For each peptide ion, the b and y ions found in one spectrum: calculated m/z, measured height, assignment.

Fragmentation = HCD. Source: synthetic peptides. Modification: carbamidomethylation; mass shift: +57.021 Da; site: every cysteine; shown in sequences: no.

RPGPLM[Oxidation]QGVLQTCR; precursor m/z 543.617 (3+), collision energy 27
168.078 1 y2(2+)
175.119 4 y1
204.621 1 b4(2+)
218.602 1 y3(2+)
254.161 18 b2
261.163 2 b5(2+)
282.632 3 y4(2+)
311.183 2 b3
334.681 19 b6(2+)
335.150 4 y2
339.174 15 y5(2+)
388.708 1 y6(2+)
398.710 13 b7(2+)
408.235 1 b4
417.219 1 y7(2+)
427.221 60 b8(2+)
436.197 27 y3
476.755 53 b9(2+)
481.248 3 y8(2+)
521.319 23 b5
533.297 20 b10(2+)
554.766 3 y9(2+)
564.256 55 y4
597.327 3 b11(2+)
647.850 1 b12(2+)
659.834 1 y11(2+)
668.355 17 b6
677.340 100 y5
688.345 3 y12(2+)
736.871 1 y13(2+)
776.408 16 y6
796.413 6 b7
833.430 22 y7
853.435 20 b8
952.503 18 b9
961.488 13 y8
1065.587 3 b10
1108.524 1 y9

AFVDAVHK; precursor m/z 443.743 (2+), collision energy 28
147.113 60 y1
219.113 68 b2
284.172 30 y2
334.690 15 y6(2+)
408.224 31 y7(2+)
454.277 10 y4
569.304 59 y5
668.373 100 y6

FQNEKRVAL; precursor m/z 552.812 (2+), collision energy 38
132.102 9 y1
203.139 8 y2
276.134 32 b2
293.705 2 y5(2+)
302.207 1 y3
358.227 2 y6(2+)
390.177 5 b3
402.212 7 b6(2+)
415.248 7 y7(2+)
451.746 1 b7(2+)
458.309 21 y4
479.277 7 y8(2+)
487.264 2 b8(2+)
519.220 1 b4
586.404 50 y5
647.315 1 b5
715.446 27 y6
803.416 3 b6
829.489 100 y7
957.548 11 y8
973.521 1 b8

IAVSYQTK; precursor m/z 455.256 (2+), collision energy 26
147.113 1 y1
185.128 56 b2
248.160 4 y2
284.197 4 b3
363.195 7 y6(2+)
371.229 1 b4
376.219 3 y3
398.714 1 y7(2+)
539.282 10 y4
626.314 50 y5
725.383 100 y6
796.420 54 y7

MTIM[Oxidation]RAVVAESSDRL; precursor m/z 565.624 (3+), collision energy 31
132.102 20 y1
233.095 23 b2
288.203 14 y2
289.151 3 y5(2+)
325.162 5 b5(2+)
353.672 4 y6(2+)
360.680 29 b6(2+)
389.190 8 y7(2+)
403.230 8 y3
410.214 27 b7(2+)
438.725 3 y8(2+)
459.749 9 b8(2+)
490.262 26 y4
495.267 7 b9(2+)
577.294 81 y5
601.828 7 y11(2+)
649.316 4 b5
675.346 20 y12(2+)
706.337 69 y6
720.353 24 b6
731.888 55 y13(2+)
777.374 100 y7
782.412 60 y14(2+)
819.422 55 b7
876.442 46 y8
918.490 17 b8
975.511 4 y9
989.527 7 b9

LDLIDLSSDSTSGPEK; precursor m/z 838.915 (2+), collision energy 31
147.113 26 y1
229.118 45 b2
342.202 100 b3
373.208 11 y3
430.230 16 y4
517.262 16 y5
570.313 21 b5
820.368 19 y8
907.400 43 y9
994.432 76 y10
1107.516 35 y11
1222.543 79 y12
1335.627 22 y13

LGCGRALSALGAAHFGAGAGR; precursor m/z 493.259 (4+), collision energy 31
171.113 11 b2
175.119 4 y1
303.178 2 y3
308.155 1 b6(2+)
360.199 5 y4
386.696 18 y8(2+)
408.213 2 b8(2+)
422.215 9 y9(2+)
431.236 3 y5
443.732 3 b9(2+)
457.733 5 y10(2+)
486.244 49 y11(2+)
488.258 36 y6
528.290 2 y17(3+)
542.786 19 y12(2+)
547.297 14 y18(3+)
578.305 12 y13(2+)
600.641 41 y19(3+)
615.303 7 b6
619.648 100 y20(3+)
621.821 14 y14(2+)
635.326 32 y7
668.351 3 b14(2+)
728.387 4 b7
772.385 10 y8
815.419 2 b8
843.422 3 y9
886.456 12 b9
971.481 2 y11

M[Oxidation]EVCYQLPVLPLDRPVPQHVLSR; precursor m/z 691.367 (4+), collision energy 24
175.119 1 y1
277.085 13 b2
306.185 2 y5(2+)
375.235 2 y3
376.154 18 b3
396.904 1 y10(3+)
418.741 3 y7(2+)
474.303 2 y4
505.291 17 y13(3+)
536.184 9 b4
542.986 11 y14(3+)
594.852 3 y10(2+)
608.360 73 y16(3+)
611.362 2 y5
646.055 12 y17(3+)
652.365 1 y11(2+)
688.741 2 y18(3+)
699.248 5 b5
708.907 2 y12(2+)
743.095 3 y19(3+)
757.434 94 y13(2+)
796.439 7 y20(3+)
813.976 20 y14(2+)
827.306 23 b6
829.462 3 y21(3+)
836.474 1 y7
863.510 9 y15(2+)
912.036 100 y16(2+)
940.390 21 b7
968.578 10 y17(2+)
1032.607 3 y18(2+)
1114.139 2 y19(2+)
1136.511 6 b9
1249.596 1 b10

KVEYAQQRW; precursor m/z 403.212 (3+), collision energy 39
205.097 19 y1
228.171 20 b2
357.213 51 b3
361.198 42 y2
489.257 100 y3
502.270 13 b8(2+)
520.277 43 b4
591.314 10 b5
617.315 51 y4
688.353 8 y5

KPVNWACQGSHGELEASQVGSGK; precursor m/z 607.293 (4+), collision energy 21
147.113 2 y1
204.134 4 y2
224.132 7 y5(2+)
288.161 9 y6(2+)
291.166 6 y3
313.176 2 b5(2+)
325.223 2 b3
331.677 28 y7(2+)
348.188 75 y4
348.695 7 b6(2+)
367.196 24 y8(2+)
428.710 7 b7(2+)
431.717 4 y9(2+)
439.266 2 b4
447.256 72 y5
484.554 5 b13(3+)
488.259 1 y10(2+)
492.740 3 b8(2+)
521.250 1 b9(2+)
522.249 5 b14(3+)
524.253 1 y16(3+)
565.263 34 b15(3+)
575.315 39 y6
577.597 5 y17(3+)
581.291 2 y12(2+)
588.942 33 b16(3+)
601.276 7 y18(3+)
617.953 21 b17(3+)
625.346 7 b5
660.639 7 b18(3+)
662.347 50 y7
693.662 12 b19(3+)
696.383 8 b6
721.847 9 y15(2+)
726.328 31 b13(2+)
733.384 34 y8
766.690 2 y22(3+)
782.870 52 b14(2+)
785.876 12 y16(2+)
847.391 100 b15(2+)
862.427 5 y9
865.892 18 y17(2+)
882.910 64 b16(2+)
926.426 16 b17(2+)
990.455 32 b18(2+)

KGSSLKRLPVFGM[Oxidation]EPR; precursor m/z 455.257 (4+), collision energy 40
136.589 1 y2(2+)
175.119 23 y1
186.124 3 b2
201.127 1 b6(3+)
253.161 1 b7(3+)
272.172 100 y2
274.628 2 y4(2+)
303.139 1 y5(2+)
323.206 1 b9(3+)
360.188 3 b4
376.673 1 y6(2+)
379.238 6 b7(2+)
401.214 16 y3
405.252 1 b11(3+)
435.780 5 b8(2+)
473.271 2 b13(3+)
473.272 2 b5
484.306 5 b9(2+)
533.840 9 b10(2+)
548.250 9 y4
601.367 1 b6
605.271 26 y5
635.885 4 b12(2+)
752.340 8 y6
757.468 1 b7
870.552 1 b8

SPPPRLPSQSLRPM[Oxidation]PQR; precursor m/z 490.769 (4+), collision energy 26
175.119 1 y1
185.092 7 b2
282.145 1 b3
324.695 1 b6(2+)
400.230 1 y3
438.231 1 y11(3+)
500.771 1 y8(2+)
527.960 1 y13(3+)
547.266 1 y4
560.310 12 y14(3+)
564.801 1 y9(2+)
592.661 100 y15(3+)
608.317 1 y10(2+)
625.012 2 y16(3+)
656.843 1 y11(2+)
713.385 1 y12(2+)

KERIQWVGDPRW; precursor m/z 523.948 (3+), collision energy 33
205.097 2 y1
207.627 1 b3(2+)
229.629 1 y3(2+)
264.169 1 b4(2+)
328.198 2 b5(2+)
361.198 1 y2
365.188 1 y6(2+)
414.246 1 b3
421.238 10 b6(2+)
458.251 100 y3
470.772 8 b7(2+)
499.283 1 b8(2+)
527.330 1 b4
556.796 20 b9(2+)
573.278 1 y4
630.299 5 y5
655.389 5 b5
656.849 1 y10(2+)
683.373 1 b11(2+)
721.370 2 y11(2+)
729.368 2 y6
841.468 3 b6
915.447 1 y7
940.536 1 b7
997.558 1 b8
1112.585 1 b9